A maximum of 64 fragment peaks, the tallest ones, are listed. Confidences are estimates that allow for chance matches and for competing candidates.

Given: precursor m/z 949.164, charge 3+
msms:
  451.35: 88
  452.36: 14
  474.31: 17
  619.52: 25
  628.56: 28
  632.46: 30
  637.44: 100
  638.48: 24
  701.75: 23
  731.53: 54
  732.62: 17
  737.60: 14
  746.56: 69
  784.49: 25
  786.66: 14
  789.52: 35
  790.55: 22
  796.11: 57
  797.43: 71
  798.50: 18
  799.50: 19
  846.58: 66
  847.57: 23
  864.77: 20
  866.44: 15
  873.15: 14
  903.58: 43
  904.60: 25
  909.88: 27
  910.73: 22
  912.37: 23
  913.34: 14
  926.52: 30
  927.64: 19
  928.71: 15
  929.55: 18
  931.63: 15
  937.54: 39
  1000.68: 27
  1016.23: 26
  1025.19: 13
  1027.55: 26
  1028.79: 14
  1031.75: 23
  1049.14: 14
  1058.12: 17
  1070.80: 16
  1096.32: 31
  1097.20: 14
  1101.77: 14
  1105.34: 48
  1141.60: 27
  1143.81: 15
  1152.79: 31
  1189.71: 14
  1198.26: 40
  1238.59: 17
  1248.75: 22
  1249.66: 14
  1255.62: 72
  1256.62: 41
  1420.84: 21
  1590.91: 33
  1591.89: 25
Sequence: (+304.21)-LTIVDTPGFGDAVNNTEC(+57.02)WK(+304.21)
Reliability: very strong, 99%
Other contenders: nothing close
Modifications: a TMTpro tag on the N-terminus, carbamidomethylation on C18 and a TMTpro tag on K20
Elemental formula: C114[13C]14H199N27[15N]4O39S
Calculated monoisotopic mass: 2844.4613 Da
Share of listed intensity explained: 72%
Bonds covered: 14 of 19
Precursor neutral mass: 2844.470 Da
Stretches of unproven order: L1-I3, T6-G8, G10-D11
Annotated peaks: 451.35 y(1), 452.36 y(1) iso1, 628.56 y(7)++, 632.46 b(3), 637.44 y(2), 638.48 y(2) iso1, 731.53 b(4), 732.62 b(4) iso1, 737.60 b(12)-H2O++, 746.56 b(12)++, 796.11 b(13)++, 797.43 y(3), 798.50 y(3) iso1, 799.50 y(11)++, 846.58 b(5), 847.57 b(5) iso1, 873.15 y(12)++, 909.88 b(15)++, 926.52 y(4), 927.64 y(4) iso1, 929.55 b(6)-H2O, 1000.68 y(15)++, 1016.23 b(17)-H2O++, 1025.19 b(17)++, 1027.55 y(5), 1049.14 y(16)-H2O++, 1058.12 y(16)++, 1096.32 b(18)-H2O++, 1101.77 b(8), 1105.34 b(18)++, 1141.60 y(6), 1198.26 b(19)++, 1238.59 y(7)-NH3, 1248.75 b(9), 1249.66 b(9) iso1, 1255.62 y(7), 1256.62 y(7) iso1, 1420.84 b(11), 1590.91 b(13), 1591.89 b(13) iso1

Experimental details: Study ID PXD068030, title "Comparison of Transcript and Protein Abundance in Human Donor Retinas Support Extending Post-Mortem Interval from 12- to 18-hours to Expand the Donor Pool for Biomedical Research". This sample is of Homo sapiens origin. Conditions of this sample: material: retina (macular punch inferior to fovea); mixed in multiplex: post-mortem interval 12 h and 18 h, 7 donors; fraction: high pH fraction 29% acetonitrile. The peptides come from proteins digested with trypsin. Spectra were recorded on Orbitrap Eclipse using CID fragmentation. The fragment scans are low resolution (about ±0.5 m/z).